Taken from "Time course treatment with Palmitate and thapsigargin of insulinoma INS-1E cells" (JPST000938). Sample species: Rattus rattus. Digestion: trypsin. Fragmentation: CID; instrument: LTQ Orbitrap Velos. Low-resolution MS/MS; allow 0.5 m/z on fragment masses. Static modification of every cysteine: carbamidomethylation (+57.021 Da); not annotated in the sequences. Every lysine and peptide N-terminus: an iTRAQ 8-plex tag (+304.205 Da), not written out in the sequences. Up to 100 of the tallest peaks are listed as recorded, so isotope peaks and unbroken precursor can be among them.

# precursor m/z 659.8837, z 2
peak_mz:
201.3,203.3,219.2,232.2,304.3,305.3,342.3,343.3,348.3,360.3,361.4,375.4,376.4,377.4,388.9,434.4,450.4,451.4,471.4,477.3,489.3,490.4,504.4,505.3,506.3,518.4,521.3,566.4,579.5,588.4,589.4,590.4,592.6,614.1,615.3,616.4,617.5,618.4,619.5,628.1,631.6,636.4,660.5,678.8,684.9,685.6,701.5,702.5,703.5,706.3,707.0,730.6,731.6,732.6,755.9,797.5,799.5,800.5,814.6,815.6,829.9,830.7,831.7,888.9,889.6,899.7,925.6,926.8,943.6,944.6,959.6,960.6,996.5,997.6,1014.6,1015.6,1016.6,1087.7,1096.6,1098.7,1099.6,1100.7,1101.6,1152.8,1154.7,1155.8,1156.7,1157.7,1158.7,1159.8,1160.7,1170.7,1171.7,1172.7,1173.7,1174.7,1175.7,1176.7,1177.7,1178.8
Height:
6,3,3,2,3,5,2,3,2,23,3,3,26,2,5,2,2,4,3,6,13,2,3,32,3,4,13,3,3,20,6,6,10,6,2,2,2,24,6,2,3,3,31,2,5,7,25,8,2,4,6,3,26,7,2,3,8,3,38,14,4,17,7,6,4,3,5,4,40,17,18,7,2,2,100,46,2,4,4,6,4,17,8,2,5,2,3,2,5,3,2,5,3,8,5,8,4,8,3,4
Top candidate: AELLVEQGR
Confidence: very strong, 99%
Elemental formula: C50[13C]7H99N16[15N]O18 | Share of listed intensity explained: 47% | Bond coverage: 7 of 8 | Protein match: DNA repair protein RAD50 (Rad50, Q9JIL8) | Location: 344-352 | Observed mass: 1317.753 Da | Residues whose order the peaks leave open: G8-R9
Labelled peaks: 232.2: y2, 360.3: y3, 489.3: y4, 588.4: y5, 701.5: y6, 814.6: y7, 943.6: y8, 376.4: b1, 505.3: b2, 618.4: b3, 731.6: b4, 830.7: b5, 959.6: b6, 1087.7: b7, 471.4: y4-H2O, 925.6: y8-H2O, 348.3: a1, 477.3: a2, 361.4: y3 13C, 377.4: b1 13C, 490.4: y4 13C, 506.3: b2 13C, 589.4: y5 13C, 619.5: b3 13C, 702.5: y6 13C, 732.6: b4 13C, 815.6: y7 13C, 831.7: b5 13C, 944.6: y8 13C, 960.6: b6 13C